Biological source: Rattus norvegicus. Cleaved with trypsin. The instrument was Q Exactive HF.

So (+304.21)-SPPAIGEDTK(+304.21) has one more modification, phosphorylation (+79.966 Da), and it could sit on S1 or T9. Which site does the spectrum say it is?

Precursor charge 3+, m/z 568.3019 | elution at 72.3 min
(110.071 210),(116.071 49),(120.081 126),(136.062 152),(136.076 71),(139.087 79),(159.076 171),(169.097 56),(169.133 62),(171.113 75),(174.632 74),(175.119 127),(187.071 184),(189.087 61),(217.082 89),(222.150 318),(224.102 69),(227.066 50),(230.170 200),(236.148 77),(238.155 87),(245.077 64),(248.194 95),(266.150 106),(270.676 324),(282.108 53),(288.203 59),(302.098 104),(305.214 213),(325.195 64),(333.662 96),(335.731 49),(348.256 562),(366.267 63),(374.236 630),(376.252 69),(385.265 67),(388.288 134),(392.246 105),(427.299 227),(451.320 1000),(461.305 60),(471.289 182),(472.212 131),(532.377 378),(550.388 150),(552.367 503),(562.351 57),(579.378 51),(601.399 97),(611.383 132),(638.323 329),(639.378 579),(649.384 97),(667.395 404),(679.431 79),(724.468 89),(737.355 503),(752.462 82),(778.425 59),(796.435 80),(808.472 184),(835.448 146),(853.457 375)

Localization to S1 is in line with y2 at 552.367, y3 at 667.395 and b4 at 737.355; localization to T9 is not. Modification site S1, peptide (+304.21)-S(+79.97)PPAIGEDTK(+304.21).

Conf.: firm, 99%
Peaks accounted for: 451.320: y1 | 552.367: y2 | 667.395: y3 | 796.435: y4 | 853.457: y5 | 472.212: b1 | 737.355: b4 | 649.384: y3-H2O | 325.195: y3-H2O^2 | 778.425: y4-H2O | 835.448: y5-H2O | 471.289: b2-H3PO4 | 639.378: b4-H3PO4 | 752.462: b5-H3PO4 | 638.323: a3 | 159.076: internal GE-CO | 169.097: internal PA | 171.113: internal IG | 187.071: internal GE | 189.087: internal DT-CO | 217.082: internal DT | 227.066: internal ED-H2O | 245.077: internal ED | 266.150: internal PPA | 302.098: internal GED | 305.214: cleaved tag